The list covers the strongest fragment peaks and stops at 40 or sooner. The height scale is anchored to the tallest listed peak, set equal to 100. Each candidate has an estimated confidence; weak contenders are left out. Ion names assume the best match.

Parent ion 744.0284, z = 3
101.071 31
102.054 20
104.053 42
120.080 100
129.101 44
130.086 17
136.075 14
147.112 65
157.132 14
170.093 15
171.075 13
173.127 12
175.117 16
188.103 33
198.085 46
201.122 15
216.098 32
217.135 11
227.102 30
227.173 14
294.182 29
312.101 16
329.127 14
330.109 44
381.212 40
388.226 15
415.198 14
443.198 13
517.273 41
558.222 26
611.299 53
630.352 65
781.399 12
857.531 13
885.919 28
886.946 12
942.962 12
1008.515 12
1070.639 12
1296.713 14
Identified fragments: 101.07 (a1), 102.05 (E immonium), 104.05 (M immonium), 120.08 (F immonium), 129.10 (y1-H2O), 130.09 (y1-NH3), 147.11 (y1), 173.13 (int VT-CO), 188.10 (a2), 198.09 (b2-H2O), 201.12 (int VT), 216.10 (b2), 294.18 (y2), 329.13 (b3-H2O), 330.11 (b3-NH3), 381.21 (y3), 443.20 (b4-NH3), 558.22 (b5-NH3), 611.30 (y5), 781.40 (y7), 885.92 (y15(2+))
First choice: QSMLDAIEREFEAVTESFK - 0.90
Theoretical neutral mass: 2229.0623 Da
Precursor error: +0.5 ppm
Cleavages seen: 7 of 18
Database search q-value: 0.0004
Precursor neutral mass: 2229.063 Da

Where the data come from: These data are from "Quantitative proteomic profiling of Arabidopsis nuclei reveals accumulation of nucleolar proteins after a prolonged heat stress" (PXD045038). Species of origin: Arabidopsis thaliana. Sample conditions: strain: Col-0; material: seedling nuclei; time: 15-day-old seedlings; medium: MS medium with 1% sucrose; extract: nuclear protein extract. Peptides were produced with trypsin as the protease. The experiment used Q Exactive Plus as its mass spectrometer.